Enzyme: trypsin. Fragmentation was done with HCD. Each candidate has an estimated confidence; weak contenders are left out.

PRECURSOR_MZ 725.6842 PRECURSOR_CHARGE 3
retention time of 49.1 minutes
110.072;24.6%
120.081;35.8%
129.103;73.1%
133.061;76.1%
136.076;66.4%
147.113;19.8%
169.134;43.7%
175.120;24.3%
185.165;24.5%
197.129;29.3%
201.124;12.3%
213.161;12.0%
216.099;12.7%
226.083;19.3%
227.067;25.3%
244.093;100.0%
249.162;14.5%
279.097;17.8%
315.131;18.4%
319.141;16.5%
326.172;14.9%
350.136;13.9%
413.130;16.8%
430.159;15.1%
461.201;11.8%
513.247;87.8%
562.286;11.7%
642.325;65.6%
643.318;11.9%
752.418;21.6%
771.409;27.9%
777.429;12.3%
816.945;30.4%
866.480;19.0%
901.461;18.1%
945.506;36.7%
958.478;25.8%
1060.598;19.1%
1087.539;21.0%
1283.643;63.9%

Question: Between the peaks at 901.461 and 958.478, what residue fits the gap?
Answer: Gap of 57.017 observed, consistent with residue mass 57.021 for glycine (G).

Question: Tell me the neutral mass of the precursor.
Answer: 2174.031 Da, from (m/z − 1.00728) × 3.

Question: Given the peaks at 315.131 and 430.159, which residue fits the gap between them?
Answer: The match is aspartate (D): gap 115.028, residue mass 115.027.

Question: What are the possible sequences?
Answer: DQADYISVPVEGPYKPPHY
Conf.: 99%
Competing matches: none

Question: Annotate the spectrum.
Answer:
  110.07 immonium H
  136.08 immonium Y
  169.13 int. VP-CO
  197.13 int. VP
  201.12 int. IS
  216.10 a2
  226.08 b2-H2O
  227.07 b2-NH3
  244.09 b2
  279.10 int. DY
  315.13 b3
  319.14 y2
  326.17 int. PVE
  350.14 int. ADY
  413.13 b4-NH3
  430.16 b4
  513.25 y4
  642.33 y11^2
  901.46 y7
  958.48 y8
  1283.64 y11

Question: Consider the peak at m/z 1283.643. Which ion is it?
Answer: It is y11 at m/z 1283.643: the last 11 residues (PVEGPYKPPHY), charge 1+.